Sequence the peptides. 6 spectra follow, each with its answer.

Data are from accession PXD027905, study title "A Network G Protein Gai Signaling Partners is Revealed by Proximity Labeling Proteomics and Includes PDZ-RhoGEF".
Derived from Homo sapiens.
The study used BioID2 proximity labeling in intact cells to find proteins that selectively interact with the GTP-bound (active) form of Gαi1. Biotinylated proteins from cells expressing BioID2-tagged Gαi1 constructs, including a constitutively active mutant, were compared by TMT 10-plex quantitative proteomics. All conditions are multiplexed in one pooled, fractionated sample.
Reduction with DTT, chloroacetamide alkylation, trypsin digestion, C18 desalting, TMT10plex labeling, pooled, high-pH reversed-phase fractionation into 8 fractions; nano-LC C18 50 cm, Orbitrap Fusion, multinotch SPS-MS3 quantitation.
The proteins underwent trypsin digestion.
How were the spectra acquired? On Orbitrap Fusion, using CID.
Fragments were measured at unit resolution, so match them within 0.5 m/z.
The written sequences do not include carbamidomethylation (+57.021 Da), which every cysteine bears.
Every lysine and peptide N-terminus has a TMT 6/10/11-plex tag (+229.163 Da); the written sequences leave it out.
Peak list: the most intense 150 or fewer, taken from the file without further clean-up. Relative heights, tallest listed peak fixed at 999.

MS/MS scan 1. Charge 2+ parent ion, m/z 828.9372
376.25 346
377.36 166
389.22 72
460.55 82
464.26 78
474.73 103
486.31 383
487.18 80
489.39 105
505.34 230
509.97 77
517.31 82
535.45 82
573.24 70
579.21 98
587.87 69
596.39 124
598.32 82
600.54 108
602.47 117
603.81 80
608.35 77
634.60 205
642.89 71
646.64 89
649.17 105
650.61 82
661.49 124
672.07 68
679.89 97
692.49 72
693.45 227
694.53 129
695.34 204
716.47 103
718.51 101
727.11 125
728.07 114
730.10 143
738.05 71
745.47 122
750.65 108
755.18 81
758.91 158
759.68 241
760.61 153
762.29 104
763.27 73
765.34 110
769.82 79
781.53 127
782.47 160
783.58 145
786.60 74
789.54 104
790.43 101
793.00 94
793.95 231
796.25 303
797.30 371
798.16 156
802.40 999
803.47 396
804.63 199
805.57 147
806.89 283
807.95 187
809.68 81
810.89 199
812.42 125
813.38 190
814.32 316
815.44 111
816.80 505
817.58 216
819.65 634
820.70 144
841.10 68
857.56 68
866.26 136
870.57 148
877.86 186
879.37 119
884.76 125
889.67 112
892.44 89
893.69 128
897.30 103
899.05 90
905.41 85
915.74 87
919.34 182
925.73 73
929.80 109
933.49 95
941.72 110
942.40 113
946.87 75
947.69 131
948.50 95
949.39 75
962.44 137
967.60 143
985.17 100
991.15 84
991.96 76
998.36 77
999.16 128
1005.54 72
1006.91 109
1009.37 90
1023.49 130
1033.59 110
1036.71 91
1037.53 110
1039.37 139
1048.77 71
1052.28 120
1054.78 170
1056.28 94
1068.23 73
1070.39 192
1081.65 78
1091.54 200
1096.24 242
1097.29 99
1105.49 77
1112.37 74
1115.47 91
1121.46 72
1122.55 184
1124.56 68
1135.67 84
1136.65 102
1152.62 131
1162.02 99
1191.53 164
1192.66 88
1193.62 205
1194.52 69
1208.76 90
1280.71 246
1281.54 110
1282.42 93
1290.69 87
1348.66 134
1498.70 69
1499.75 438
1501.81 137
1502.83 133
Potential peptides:
1. FSACSLQEEK, 99%
Fragment assignments: y_1 376.25; b_2 464.26; y_2 505.34; b_3-H2O 517.31; b_3 535.45; b_4 695.34; b_5 782.47; prec-H2O^2 819.65; y_5-H2O 857.56; b_7-H2O 1005.54; b_7 1023.49; y_7-NH3 1105.49; y_7 1122.55; a_8 1124.56; b_8 1152.62; y_8 1193.62; y_8+i 1194.52; y_9 1280.71

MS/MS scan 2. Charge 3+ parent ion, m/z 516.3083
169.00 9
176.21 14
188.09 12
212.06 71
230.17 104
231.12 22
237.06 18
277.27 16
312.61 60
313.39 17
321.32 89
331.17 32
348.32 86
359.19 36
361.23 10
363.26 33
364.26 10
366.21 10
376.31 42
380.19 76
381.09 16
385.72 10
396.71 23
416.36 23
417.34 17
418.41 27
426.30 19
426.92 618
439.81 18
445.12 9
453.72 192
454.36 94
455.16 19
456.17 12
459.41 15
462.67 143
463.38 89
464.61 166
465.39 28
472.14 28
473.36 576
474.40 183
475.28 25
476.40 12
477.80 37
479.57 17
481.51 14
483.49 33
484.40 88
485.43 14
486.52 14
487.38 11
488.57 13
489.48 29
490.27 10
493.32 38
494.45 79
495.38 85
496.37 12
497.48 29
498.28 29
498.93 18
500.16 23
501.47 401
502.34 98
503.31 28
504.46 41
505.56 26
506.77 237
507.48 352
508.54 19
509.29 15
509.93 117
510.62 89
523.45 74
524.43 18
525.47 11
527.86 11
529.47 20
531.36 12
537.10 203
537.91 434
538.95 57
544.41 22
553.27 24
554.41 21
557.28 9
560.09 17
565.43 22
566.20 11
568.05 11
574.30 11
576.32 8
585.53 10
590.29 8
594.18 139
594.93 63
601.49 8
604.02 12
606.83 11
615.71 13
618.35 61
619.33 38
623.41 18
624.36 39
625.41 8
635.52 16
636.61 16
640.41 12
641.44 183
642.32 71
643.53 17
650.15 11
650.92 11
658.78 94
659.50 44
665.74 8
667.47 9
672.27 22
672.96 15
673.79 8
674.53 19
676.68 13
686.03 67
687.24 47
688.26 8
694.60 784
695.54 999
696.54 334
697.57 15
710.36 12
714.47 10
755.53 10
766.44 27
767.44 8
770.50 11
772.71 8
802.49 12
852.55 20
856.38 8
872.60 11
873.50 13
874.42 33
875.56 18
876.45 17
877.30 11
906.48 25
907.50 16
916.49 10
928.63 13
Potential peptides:
1. SVHAAPNPAPK, 99%
Fragment assignments: y_4^2 321.32; b_5^2 348.32; y_1 376.31; b_6^2 396.71; b_2 416.36; y_6^2 426.92; y_7^2 462.67; y_2 473.36; y_2+i 474.40; prec-H2O^3 510.62; b_9^2 537.91; y_3 544.41; b_3 553.27; b_4 624.36; b_4+i 625.41; y_4 641.44; y_4+i 642.32; b_5 695.54; b_5+i 696.54; b_7 906.48; b_7+i 907.50

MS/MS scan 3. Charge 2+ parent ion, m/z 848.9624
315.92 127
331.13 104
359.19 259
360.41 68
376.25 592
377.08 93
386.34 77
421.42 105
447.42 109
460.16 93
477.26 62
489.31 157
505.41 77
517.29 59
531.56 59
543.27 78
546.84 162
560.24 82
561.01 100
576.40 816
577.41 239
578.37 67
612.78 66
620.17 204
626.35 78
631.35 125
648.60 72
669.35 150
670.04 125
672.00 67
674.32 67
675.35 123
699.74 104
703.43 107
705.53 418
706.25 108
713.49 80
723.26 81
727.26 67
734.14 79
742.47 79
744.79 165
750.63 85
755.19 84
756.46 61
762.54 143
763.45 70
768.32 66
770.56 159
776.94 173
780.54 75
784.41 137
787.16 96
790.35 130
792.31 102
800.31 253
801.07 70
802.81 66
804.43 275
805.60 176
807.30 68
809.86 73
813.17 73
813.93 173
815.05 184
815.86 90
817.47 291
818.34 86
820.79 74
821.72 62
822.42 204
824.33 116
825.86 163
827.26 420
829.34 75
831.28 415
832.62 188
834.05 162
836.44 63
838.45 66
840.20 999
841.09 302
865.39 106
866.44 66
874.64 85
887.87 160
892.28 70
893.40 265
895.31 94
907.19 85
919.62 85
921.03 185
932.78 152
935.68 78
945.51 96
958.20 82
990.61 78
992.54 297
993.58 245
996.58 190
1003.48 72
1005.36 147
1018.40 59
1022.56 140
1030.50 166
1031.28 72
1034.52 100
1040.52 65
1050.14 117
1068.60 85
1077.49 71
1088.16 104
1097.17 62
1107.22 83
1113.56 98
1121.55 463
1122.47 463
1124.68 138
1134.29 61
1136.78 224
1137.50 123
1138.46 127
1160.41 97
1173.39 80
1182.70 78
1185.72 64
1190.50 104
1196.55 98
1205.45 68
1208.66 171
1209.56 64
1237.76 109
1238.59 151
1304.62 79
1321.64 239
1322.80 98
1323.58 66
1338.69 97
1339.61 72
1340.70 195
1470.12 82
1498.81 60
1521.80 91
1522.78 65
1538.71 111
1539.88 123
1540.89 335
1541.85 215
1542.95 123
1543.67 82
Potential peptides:
1. ETTNSMVESIK, 99%
Fragment assignments: a_1 331.13; b_1 359.19; y_1 376.25; y_1+i 377.08; b_2 460.16; y_2 489.31; b_3-H2O 543.27; y_3 576.40; y_3+i 577.41; y_10^2 670.04; b_4 675.35; y_4 705.53; y_5 804.43; y_5+i 805.60; prec-H2O^2 840.20; b_6 893.40; y_6 935.68; b_7 992.54; y_7 1022.56; b_8 1121.55; b_9-H2O 1190.50; b_9 1208.66; b_9+i 1209.56; y_9 1237.76; b_10-NH3 1304.62; b_10 1321.64; b_10+i 1322.80; y_10 1338.69; y_10+i 1339.61

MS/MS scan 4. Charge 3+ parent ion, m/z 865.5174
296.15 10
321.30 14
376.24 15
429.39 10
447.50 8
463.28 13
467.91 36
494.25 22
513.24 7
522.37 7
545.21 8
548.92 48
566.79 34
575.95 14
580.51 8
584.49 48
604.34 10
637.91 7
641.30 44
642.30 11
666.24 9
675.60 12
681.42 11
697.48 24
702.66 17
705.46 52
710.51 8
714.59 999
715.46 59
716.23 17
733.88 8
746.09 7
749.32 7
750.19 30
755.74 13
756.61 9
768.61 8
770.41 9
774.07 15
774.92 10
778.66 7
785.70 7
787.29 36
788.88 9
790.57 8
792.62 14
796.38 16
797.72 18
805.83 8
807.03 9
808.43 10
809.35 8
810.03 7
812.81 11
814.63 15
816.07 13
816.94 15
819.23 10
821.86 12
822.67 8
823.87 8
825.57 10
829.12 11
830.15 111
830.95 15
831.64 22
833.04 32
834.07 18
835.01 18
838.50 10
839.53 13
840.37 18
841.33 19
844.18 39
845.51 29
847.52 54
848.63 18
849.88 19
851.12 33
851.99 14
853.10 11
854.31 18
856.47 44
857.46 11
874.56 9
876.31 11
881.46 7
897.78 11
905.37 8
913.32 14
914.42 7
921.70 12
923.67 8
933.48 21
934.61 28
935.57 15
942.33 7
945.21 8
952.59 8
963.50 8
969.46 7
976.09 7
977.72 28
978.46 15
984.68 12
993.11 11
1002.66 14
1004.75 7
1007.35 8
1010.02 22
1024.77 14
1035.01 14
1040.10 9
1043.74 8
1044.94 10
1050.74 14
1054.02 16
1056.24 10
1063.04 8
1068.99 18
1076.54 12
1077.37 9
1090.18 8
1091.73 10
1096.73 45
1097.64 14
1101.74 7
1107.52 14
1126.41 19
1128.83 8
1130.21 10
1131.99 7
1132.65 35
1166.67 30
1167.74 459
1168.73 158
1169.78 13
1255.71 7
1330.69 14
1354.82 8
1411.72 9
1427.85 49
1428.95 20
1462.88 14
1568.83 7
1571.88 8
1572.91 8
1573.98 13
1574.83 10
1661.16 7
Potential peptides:
1. TVAPVVTQAAPPTPTPPVPPAK, 90%
Fragment assignments: y_7^2 467.91; b_9^2 548.92; y_9^2 566.79; b_10^2 584.49; y_4 641.30; y_4+i 642.30; b_5 697.48; y_12-H2O^2 705.46; y_12^2 714.59; y_13^2 750.19; y_7 934.61; y_7+i 935.57; b_18^2 977.72; b_9 1096.73; b_9+i 1097.64; b_10 1167.74; b_10+i 1168.73; y_12 1427.85; y_12+i 1428.95

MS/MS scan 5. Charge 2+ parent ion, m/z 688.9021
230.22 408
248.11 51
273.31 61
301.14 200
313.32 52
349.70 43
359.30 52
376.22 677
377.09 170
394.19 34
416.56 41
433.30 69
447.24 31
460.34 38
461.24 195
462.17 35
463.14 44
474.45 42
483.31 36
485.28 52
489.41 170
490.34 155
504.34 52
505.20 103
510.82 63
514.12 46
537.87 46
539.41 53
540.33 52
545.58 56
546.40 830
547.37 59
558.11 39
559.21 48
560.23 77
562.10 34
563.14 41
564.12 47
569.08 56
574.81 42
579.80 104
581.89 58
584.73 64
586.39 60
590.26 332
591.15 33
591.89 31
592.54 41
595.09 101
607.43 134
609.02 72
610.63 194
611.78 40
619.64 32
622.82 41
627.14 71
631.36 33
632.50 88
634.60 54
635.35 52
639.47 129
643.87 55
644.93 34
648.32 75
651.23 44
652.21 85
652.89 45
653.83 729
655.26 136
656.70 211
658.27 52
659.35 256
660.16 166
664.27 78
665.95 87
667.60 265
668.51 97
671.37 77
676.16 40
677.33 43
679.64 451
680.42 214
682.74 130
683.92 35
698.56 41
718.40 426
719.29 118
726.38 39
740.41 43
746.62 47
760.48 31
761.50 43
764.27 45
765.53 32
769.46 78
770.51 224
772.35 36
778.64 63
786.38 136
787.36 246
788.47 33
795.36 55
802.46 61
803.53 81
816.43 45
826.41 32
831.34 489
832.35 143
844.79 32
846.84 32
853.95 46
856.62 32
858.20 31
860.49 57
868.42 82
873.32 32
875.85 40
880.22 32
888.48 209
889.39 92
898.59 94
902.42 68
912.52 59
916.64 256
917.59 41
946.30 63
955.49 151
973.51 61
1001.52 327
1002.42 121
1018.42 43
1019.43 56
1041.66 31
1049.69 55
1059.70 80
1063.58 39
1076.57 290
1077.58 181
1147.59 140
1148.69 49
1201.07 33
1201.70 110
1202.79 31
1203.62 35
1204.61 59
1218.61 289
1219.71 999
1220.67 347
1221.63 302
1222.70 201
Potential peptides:
1. ACEQIGLK, 99%
Fragment assignments: b_1 301.14; y_1 376.22; y_1+i 377.09; a_2 433.30; b_2 461.24; b_2+i 462.17; y_2 489.41; y_3 546.40; y_3+i 547.37; b_3 590.26; b_3+i 591.15; y_4 659.35; prec-H2O^2 679.64; b_4 718.40; b_4+i 719.29; y_5-NH3 770.51; y_5 787.36; y_5+i 788.47; b_5 831.34; b_5+i 832.35; b_6 888.48; b_6+i 889.39; y_6-H2O 898.59; y_6 916.64; y_6+i 917.59; b_7 1001.52; b_7+i 1002.42; y_7 1076.57; y_7+i 1077.58

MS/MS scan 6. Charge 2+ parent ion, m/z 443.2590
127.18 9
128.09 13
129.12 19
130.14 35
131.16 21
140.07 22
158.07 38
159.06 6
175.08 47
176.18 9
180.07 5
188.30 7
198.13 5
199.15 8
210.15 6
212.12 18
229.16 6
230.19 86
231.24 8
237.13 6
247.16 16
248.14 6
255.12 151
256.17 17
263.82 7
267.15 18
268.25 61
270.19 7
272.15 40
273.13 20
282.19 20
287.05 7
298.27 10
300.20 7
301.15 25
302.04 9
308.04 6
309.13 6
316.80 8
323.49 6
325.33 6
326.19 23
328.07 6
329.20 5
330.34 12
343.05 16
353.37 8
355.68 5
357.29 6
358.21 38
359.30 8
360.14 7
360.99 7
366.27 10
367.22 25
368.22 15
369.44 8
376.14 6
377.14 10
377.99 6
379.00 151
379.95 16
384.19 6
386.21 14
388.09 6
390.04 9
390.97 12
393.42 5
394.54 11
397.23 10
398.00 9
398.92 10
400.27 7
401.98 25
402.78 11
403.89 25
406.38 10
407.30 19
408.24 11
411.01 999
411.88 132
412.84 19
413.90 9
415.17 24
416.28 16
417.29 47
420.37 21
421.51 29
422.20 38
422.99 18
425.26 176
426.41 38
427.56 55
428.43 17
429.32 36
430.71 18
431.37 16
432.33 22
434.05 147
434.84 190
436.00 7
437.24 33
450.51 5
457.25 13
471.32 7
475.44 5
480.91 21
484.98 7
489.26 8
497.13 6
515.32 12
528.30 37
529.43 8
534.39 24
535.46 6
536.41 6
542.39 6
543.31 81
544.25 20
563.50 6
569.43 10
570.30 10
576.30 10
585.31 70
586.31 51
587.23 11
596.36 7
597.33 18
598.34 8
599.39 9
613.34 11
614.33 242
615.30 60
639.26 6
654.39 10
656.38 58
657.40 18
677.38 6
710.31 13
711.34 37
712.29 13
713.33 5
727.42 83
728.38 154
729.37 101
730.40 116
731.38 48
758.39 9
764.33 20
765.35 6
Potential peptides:
1. AGGQAPR, 95%
Fragment assignments: y_1-NH3 158.07; y_1 175.08; y_2-NH3 255.12; y_2 272.15; b_1 301.15; y_3-NH3 326.19; b_2 358.21; b_2+i 359.30; b_3 415.17; prec-H2O^2 434.05; y_5 528.30; y_5+i 529.43; b_4 543.31; b_4+i 544.25; y_6 585.31; b_5 614.33; b_5+i 615.30; b_6 711.34; b_6+i 712.29